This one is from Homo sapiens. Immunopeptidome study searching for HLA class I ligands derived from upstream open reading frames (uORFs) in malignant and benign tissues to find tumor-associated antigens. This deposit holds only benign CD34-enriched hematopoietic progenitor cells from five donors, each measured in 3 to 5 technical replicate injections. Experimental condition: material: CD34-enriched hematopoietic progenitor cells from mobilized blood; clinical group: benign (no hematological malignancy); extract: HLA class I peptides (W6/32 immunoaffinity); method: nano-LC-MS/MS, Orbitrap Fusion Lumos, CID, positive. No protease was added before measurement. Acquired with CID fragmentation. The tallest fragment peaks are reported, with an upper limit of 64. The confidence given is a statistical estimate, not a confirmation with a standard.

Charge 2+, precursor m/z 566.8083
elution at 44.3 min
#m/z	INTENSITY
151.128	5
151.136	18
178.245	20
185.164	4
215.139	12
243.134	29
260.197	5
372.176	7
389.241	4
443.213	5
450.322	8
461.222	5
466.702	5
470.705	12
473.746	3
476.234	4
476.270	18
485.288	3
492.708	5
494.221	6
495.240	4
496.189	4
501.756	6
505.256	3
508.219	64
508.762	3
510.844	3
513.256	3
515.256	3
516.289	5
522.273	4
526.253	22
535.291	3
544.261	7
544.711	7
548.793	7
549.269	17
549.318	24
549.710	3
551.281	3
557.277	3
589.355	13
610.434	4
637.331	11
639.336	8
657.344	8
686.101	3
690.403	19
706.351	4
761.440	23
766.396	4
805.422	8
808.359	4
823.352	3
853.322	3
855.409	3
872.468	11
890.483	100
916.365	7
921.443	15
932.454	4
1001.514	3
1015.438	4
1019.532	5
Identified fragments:
260.197  y2
389.241  y3
476.270  y4
589.355  y5
690.403  y6
761.440  y7
890.483  y8
1019.532  y9
243.134  b2
372.176  b3
443.213  b4
544.261  b5
657.344  b6
872.468  y8-H2O
1001.514  y9-H2O
501.756  y9-NH3^2+
526.253  b5-H2O
639.336  b6-H2O
855.409  b8-H2O
215.139  a2
Proposed peptide: LEEATLSELK
Probability: 0.99
Mods: none | Monoisotopic mass: 1131.6023 Da | Bond coverage: 8 of 9 | From protein: ATP synthase peripheral stalk subunit OSCP, mitochondrial (ATP5PO, P48047) | Protein positions: 149-158 | Precursor neutral mass: 1131.602 Da